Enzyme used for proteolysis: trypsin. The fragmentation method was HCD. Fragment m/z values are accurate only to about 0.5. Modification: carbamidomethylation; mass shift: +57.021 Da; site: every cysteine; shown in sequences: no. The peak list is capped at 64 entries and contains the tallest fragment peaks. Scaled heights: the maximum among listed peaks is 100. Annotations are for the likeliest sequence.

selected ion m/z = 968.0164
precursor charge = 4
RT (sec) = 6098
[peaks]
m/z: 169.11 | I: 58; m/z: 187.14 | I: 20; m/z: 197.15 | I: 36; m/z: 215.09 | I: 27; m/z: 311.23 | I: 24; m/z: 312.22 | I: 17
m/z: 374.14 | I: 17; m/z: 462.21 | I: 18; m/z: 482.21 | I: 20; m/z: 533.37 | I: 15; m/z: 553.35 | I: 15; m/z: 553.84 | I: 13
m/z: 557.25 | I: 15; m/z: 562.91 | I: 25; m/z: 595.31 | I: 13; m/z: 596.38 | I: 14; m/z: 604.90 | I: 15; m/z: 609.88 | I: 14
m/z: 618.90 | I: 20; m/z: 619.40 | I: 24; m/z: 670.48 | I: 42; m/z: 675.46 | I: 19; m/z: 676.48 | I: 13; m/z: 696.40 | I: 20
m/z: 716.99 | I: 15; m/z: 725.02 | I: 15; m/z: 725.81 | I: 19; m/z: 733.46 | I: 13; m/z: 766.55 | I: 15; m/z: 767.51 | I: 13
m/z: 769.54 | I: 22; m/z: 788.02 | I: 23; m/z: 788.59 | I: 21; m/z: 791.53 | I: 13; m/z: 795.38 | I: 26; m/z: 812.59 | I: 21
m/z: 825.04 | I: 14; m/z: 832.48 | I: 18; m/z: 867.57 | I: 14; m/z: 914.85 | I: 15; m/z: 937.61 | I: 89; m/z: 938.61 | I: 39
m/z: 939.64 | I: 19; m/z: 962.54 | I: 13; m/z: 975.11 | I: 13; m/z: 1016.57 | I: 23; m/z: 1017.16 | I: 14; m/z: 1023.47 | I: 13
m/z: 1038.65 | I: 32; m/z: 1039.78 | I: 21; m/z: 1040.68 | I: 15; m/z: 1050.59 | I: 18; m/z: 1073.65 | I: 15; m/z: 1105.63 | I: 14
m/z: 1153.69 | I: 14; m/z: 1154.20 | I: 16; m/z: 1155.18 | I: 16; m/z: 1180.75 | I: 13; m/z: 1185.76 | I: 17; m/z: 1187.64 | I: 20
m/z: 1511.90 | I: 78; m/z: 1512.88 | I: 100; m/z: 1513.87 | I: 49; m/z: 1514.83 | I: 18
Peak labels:
187.14 a2
197.15 b2-H2O
215.09 b2
462.21 y4
533.37 y5
670.48 y6
769.54 y7
937.61 y9
938.61 y9 isotope
1038.65 y10
1039.78 y10 isotope
1153.69 y21²⁺
1185.76 y11
1511.90 y14
Suggested sequence: VDPVNFKLLSHSLLVTLACHLPNDFTPAVHASLDK
Assignment confidence: 99%
Modified residues: only the fixed ones
Formula: C176H278N46O50S
Error: +0.5 ppm
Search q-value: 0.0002
Order not fixed by the main ion series: V1-D2, P3-L14, V15-L21, P22-D24, P27-A28, S32-K35